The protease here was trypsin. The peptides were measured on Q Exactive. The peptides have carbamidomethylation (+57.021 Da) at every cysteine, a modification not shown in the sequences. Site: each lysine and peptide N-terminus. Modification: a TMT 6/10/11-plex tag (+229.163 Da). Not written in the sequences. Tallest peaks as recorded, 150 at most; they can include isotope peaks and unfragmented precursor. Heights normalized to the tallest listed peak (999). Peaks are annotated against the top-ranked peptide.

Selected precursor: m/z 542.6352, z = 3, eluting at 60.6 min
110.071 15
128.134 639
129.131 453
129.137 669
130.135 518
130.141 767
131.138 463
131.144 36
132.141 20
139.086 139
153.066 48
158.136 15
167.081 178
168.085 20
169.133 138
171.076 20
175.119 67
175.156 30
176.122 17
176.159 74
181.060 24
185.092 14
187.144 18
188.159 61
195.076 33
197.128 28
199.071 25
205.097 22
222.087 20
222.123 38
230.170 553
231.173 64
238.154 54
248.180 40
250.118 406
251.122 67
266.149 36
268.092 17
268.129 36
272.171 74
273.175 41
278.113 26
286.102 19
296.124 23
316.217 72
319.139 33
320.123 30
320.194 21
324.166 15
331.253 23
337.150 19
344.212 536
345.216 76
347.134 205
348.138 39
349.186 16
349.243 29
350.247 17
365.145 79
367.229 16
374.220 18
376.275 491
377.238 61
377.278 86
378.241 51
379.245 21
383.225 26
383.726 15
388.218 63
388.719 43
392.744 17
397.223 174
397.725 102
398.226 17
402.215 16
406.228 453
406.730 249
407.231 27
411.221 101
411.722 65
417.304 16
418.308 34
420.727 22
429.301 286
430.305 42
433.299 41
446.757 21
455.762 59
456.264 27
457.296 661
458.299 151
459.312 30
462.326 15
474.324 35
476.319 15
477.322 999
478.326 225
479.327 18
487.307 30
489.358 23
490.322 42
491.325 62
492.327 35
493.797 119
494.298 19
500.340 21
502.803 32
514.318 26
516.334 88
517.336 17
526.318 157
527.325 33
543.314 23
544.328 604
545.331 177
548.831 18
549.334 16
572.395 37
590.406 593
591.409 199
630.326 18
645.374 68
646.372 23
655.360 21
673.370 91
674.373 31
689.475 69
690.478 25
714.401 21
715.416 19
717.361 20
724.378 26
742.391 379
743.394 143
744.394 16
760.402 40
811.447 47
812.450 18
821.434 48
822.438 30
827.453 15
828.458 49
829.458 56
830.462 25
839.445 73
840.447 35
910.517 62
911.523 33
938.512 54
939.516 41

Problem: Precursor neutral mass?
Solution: Taking the proton mass 1.00728 off the m/z and then multiplying by 3 gives 1624.884 Da.

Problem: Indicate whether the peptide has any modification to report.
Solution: Modified: yes (phosphorylation on S5).

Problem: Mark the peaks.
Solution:
| m/z | ion |
|---|---|
| 376.275 | y(1) |
| 477.322 | y(2) |
| 590.406 | y(3) |
| 689.475 | y(4) |
| 344.212 | b(1) |
| 457.296 | b(2) |
| 544.328 | b(3) |
| 673.370 | b(4) |
| 459.312 | y(2)-H2O |
| 572.395 | y(3)-H2O |
| 526.318 | b(3)-H2O |
| 655.360 | b(4)-H2O |
| 742.391 | b(5)-H3PO4 |
| 839.445 | b(6)-H3PO4 |
| 938.512 | b(7)-H3PO4 |
| 316.217 | a(1) |
| 429.301 | a(2) |
| 516.334 | a(3) |
| 645.374 | a(4) |
| 169.133 | PV-CO internal |
| 197.128 | PV internal |
| 230.170 | whole tag |
| 128.134 | tag reporter |
| 129.131 | tag reporter |
| 129.137 | tag reporter |
| 130.135 | tag reporter |
| 130.141 | tag reporter |
| 131.138 | tag reporter |
| 131.144 | tag reporter |
| 132.141 | tag reporter+i |
| 231.173 | whole tag+i |
| 345.216 | b(1)+i |
| 377.278 | y(1)+i |
| 430.305 | a(2)+i |
| 458.299 | b(2)+i |
| 478.326 | y(2)+i |
| 479.327 | y(2)+2i |
| 517.336 | a(3)+i |
| 527.325 | b(3)-H2O+i |
| 545.331 | b(3)+i |
| 591.409 | y(3)+i |
| 646.372 | a(4)+i |
| 674.373 | b(4)+i |
| 690.478 | y(4)+i |
| 743.394 | b(5)-H3PO4+i |
| 744.394 | b(5)-H3PO4+2i |
| 840.447 | b(6)-H3PO4+i |
| 939.516 | b(7)-H3PO4+i |

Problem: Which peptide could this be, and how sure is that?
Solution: NLSES(+79.97)PVITK (near certain)